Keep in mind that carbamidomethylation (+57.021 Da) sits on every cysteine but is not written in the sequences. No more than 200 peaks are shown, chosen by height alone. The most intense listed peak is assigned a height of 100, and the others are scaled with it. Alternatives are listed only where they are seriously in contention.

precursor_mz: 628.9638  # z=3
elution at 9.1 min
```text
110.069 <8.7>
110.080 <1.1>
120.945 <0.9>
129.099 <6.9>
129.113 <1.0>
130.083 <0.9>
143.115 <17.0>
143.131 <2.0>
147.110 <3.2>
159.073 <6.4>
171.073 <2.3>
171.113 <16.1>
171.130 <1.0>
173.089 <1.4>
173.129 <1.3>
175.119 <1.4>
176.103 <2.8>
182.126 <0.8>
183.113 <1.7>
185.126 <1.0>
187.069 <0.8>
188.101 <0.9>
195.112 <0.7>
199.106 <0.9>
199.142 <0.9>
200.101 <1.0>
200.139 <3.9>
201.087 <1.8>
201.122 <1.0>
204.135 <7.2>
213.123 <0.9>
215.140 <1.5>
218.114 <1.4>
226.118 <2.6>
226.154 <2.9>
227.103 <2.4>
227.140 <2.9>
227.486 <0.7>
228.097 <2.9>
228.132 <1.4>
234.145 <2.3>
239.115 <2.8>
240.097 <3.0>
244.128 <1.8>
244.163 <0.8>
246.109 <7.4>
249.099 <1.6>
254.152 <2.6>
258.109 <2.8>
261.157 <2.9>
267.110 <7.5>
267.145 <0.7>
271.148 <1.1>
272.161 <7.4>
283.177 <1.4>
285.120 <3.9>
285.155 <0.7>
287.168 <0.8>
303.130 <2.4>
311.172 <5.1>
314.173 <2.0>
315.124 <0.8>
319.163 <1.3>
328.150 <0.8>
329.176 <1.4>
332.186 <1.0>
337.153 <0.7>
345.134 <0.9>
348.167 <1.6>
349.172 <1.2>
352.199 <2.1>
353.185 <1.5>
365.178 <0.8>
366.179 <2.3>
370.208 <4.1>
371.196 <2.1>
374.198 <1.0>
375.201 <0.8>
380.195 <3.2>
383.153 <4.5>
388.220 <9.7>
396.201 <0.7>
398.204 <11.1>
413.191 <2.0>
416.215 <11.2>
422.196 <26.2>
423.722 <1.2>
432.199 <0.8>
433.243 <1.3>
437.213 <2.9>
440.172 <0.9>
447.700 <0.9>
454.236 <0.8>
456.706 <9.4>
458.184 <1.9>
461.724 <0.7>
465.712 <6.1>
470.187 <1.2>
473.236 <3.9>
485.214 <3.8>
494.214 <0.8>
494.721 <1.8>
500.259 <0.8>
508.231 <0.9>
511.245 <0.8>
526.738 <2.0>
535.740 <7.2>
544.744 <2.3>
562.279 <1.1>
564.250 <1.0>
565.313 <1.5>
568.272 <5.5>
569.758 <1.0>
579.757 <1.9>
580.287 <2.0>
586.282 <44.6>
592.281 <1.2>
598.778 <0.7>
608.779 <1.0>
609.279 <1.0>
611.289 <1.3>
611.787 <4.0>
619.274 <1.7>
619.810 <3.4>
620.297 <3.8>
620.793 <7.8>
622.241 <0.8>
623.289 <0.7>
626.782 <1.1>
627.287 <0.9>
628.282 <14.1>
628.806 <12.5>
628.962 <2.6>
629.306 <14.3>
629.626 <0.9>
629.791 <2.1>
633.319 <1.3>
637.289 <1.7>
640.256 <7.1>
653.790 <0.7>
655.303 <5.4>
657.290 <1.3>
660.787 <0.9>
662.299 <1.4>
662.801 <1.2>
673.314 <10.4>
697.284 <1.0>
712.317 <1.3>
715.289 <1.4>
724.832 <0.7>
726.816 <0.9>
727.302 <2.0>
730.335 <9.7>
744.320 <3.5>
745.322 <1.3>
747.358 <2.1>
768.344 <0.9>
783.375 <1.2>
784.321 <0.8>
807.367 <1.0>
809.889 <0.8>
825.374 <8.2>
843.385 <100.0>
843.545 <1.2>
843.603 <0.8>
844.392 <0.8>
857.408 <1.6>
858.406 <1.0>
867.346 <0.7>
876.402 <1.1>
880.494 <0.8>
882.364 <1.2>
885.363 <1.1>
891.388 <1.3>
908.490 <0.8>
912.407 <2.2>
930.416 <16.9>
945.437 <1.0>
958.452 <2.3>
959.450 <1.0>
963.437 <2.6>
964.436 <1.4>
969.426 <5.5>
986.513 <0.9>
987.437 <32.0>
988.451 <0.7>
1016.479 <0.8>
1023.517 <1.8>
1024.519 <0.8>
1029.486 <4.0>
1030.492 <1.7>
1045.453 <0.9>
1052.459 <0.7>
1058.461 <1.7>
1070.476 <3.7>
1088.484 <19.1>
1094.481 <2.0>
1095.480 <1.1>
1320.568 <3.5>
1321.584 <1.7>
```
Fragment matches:
| m/z | ion |
|---|---|
| 110.07 | immonium H |
| 239.12 | a2 |
| 244.13 | y2-NH3 |
| 249.10 | b2-H2O |
| 261.16 | y2 |
| 267.11 | b2 |
| 348.17 | b3-H2O |
| 365.18 | y7-H2O++ |
| 366.18 | b3 |
| 396.20 | b7++ |
| 416.22 | y4-NH3 |
| 433.24 | y4 |
| 437.21 | b4 |
| 461.72 | b8++ |
| 562.28 | y5 |
| 565.31 | b5 |
| 569.76 | b10++ |
| 623.29 | precursor-NH3+++ |
| 626.78 | b11++ |
| 627.29 | b11++ isotope |
| 628.96 | precursor+++ |
| 633.32 | y6 |
| 653.79 | b12-NH3++ |
| 660.79 | y12++ |
| 662.30 | b12++ |
| 662.80 | b12++ isotope |
| 724.83 | y13++ |
| 726.82 | b13++ |
| 730.34 | y7-NH3 |
| 747.36 | y7 |
| 768.34 | b14-H2O++ |
| 809.89 | y15++ |
| 876.40 | y8 |
| 945.44 | y9-H2O |
| 963.44 | y9 |
| 964.44 | y9 isotope |
| 1094.48 | y10 |
| 1095.48 | y10 isotope |
| 1320.57 | y12 |
What it could be: {"HEVAKPEMSENAETANK": "good"}
PTMs: none
Backbone bonds with an ion: 12 of 16
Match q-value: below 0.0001
Protein's organism: Bos taurus
Residues whose order the peaks leave open: H1-E2, P6-E7, T14-A15, N16-K17

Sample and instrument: Taxon: Bos taurus. Recorded for this sample: strain: Holstein; material: rumen epithelium. The digest was prepared with trypsin. Tandem mass spectra were obtained on Q Exactive HF by means of HCD fragmentation.